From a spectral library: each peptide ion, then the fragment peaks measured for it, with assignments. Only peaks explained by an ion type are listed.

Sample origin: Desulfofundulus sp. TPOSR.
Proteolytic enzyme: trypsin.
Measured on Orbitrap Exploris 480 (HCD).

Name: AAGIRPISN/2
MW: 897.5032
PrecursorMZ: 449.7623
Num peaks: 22
112.087 53 imm(R-NH3)
115.087 759 a2
133.061 359 y1
143.082 468 b2
200.104 97 b3
201.124 65 int IS
203.067 129 y2-NH3
220.093 206 y2
327.215 110 int GIR
430.232 67 y4
469.291 95 b5
569.303 69 y5-NH3
586.330 242 y5
651.437 200 a7
679.426 161 b7
699.416 98 y6
739.414 293 y7-NH3
748.446 52 b8-H2O
756.439 999 y7
766.457 174 b8
810.457 52 y8-NH3
827.475 180 y8
Conf.: 0.99

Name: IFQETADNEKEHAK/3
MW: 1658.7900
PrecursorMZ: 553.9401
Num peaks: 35
101.072 244 imm(Q)
102.055 130 imm(E)
120.081 846 imm(F)
129.103 219 y1-H2O
145.098 833 int TA-CO
147.113 233 y1
173.093 857 int TA
218.151 306 y2
230.114 96 int QE-CO
233.166 830 a2
240.099 291 int QE-H2O
258.110 279 int QE
261.161 214 b2
276.135 224 int FQ
284.126 85 int ETA-H2O
302.136 218 int ETA
355.210 161 y3
428.225 96 y7++
484.253 91 y4
485.734 81 y8++
486.236 99 y8++ isotope
521.255 216 y9++
571.779 407 y10++
612.348 120 y5
627.292 229 y11-H2O++
636.298 477 y11++
691.320 427 y12-H2O++
691.818 999 y12-NH3++
700.328 399 y12++
773.865 455 y13++
855.434 162 y7
970.468 189 y8
1041.498 174 y9
1142.545 227 y10
1271.592 140 y11
Conf.: 0.99